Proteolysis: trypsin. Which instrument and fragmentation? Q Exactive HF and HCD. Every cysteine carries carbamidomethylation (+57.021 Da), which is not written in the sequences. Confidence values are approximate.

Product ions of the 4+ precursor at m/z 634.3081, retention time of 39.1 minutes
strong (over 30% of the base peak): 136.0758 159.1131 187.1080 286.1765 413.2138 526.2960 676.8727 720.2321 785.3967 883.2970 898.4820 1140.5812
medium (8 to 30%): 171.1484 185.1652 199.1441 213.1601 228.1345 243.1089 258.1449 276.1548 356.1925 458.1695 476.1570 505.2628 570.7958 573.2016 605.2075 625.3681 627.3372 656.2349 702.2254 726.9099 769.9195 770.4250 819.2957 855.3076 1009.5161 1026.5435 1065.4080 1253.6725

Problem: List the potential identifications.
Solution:
* M(ox)PCAEDYLSVVLNQLCVLHEK: 0.99

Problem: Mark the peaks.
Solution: 136.0758 (immonium Y), 159.1131 (internal SV-CO), 171.1484 (internal VV-CO), 185.1652 (internal VL-CO), 187.1080 (internal SV), 199.1441 (internal VV), 213.1601 (internal VL), 228.1345 (internal LN), 243.1089 (internal NQ), 258.1449 (y2-H2O), 276.1548 (y2), 286.1765 (internal SVV), 356.1925 (internal LNQ), 413.2138 (y3), 458.1695 (internal PCAE), 476.1570 (b4), 505.2628 (y8-NH3 2+), 526.2960 (y4), 570.7958 (y9 2+), 573.2016 (internal PCAED), 605.2075 (b5), 625.3681 (y5), 627.3372 (y10 2+), 656.2349 (b6-CH4SO), 676.8727 (y11 2+), 702.2254 (b6-H2O), 720.2321 (b6), 769.9195 (y13 2+), 770.4250 (y13 2+ iso1), 785.3967 (y6), 819.2957 (b7-CH4SO), 883.2970 (b7), 898.4820 (y7), 1009.5161 (y8-NH3), 1026.5435 (y8), 1065.4080 (b9-H2O), 1140.5812 (y9), 1253.6725 (y10)